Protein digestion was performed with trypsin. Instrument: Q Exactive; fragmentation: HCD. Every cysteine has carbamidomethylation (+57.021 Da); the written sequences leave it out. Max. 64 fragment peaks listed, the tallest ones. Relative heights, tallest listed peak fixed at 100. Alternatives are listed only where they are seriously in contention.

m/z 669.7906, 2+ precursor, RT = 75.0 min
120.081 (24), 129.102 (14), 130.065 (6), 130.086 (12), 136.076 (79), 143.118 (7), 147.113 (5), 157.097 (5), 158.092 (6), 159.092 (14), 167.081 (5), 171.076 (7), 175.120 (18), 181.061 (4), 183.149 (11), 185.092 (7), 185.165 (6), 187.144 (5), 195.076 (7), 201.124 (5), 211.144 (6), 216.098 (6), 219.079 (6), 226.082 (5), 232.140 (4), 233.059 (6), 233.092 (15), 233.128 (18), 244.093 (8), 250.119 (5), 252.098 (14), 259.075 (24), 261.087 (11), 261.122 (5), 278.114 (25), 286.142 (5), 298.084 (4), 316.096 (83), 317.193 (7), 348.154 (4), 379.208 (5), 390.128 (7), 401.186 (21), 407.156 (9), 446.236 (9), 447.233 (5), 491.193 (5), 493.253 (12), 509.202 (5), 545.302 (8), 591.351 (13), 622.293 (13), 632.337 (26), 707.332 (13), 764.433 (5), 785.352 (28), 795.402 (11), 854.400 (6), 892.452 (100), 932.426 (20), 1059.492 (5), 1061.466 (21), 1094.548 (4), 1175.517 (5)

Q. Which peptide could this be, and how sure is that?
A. YNEFYENFGR (near certain, 99%)

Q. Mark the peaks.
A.
imm(F): 120.081
imm(Y): 136.076
y1-NH3: 158.092
y1: 175.120
y2: 232.140
a2: 250.119
b2-NH3: 261.087
b2: 278.114
y3: 379.208
b3-NH3: 390.128
b3: 407.156
y4: 493.253
y5: 622.293
y6: 785.352
y7: 932.426
y8: 1061.466
y9: 1175.517

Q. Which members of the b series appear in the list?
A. b2 and b3.